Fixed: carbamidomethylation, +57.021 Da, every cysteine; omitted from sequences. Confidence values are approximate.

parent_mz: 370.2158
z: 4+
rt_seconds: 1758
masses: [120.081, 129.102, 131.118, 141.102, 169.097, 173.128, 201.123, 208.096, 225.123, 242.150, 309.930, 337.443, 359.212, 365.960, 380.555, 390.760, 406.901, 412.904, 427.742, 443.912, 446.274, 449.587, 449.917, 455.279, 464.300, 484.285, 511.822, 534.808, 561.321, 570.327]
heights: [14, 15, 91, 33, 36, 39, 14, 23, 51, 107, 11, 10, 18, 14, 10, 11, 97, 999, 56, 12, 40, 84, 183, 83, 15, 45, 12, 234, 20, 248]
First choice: LQPATLHCRLLR
Reliability: firm, 99%
Also possible: none
Mods: only the fixed ones
Calculated monoisotopic mass: 1476.8347 Da
Precursor error: -0.4 ppm
Explained intensity: 72%
Backbone bonds with an ion: 6 of 11
Measured neutral mass: 1476.834 Da
Fragment matches: PA-CO internal 141.10, PA internal 169.10, b2-NH3 225.12, b2 242.15, y10 4+ 309.93, y5 2+ 359.21, precursor-NH3 4+ 365.96, y9 3+ 380.56, y10 3+ 412.90, y6 2+ 427.74, y7 2+ 484.29, y8 2+ 534.81, y9-H2O 2+ 561.32, y9 2+ 570.33

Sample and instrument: Experimental condition: run type: standard. Fragmentation was done with HCD. Sample: chemically synthesised peptides.